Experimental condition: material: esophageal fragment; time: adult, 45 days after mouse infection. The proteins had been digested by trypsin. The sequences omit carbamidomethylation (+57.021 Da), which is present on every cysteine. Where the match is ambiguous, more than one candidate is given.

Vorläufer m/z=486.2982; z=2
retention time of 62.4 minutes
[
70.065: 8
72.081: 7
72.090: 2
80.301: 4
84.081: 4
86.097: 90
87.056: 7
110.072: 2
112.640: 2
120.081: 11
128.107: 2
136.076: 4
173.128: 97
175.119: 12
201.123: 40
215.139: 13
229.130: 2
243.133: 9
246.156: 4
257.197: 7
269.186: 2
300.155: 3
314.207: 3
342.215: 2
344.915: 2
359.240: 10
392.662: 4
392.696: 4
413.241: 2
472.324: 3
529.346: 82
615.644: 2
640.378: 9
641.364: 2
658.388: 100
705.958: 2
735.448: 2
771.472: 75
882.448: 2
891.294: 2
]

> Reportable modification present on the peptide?
No reportable modification.

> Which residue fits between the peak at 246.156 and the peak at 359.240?
That is a gap of 113.084, so it matches leucine or isoleucine (L/I) (residue mass 113.084).

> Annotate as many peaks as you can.
m/z 658.39: y6
m/z 173.13: a2
m/z 86.10: Imm-L/I
m/z 529.35: y5
m/z 771.47: y7
m/z 201.12: b2
m/z 215.14: int. LE-CO
m/z 175.12: y1
m/z 359.24: y3
m/z 640.38: y6-H2O
m/z 243.13: int. LE
m/z 246.16: y2
m/z 314.21: b3
m/z 300.16: int. LEG
m/z 472.32: y4
m/z 229.13: y2-NH3
m/z 342.22: y3-NH3
m/z 413.24: int. LLEG
m/z 641.36: y6-NH3

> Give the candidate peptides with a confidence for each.
SLLEGLLAR (99%)

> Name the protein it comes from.
Protein-serine/threonine kinase (A0A3Q0KV99), residues 428 to 436.

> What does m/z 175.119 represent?
What appears at m/z 175.119 is y1, namely the last residue (R), charge 1+.

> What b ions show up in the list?
b2 and b3.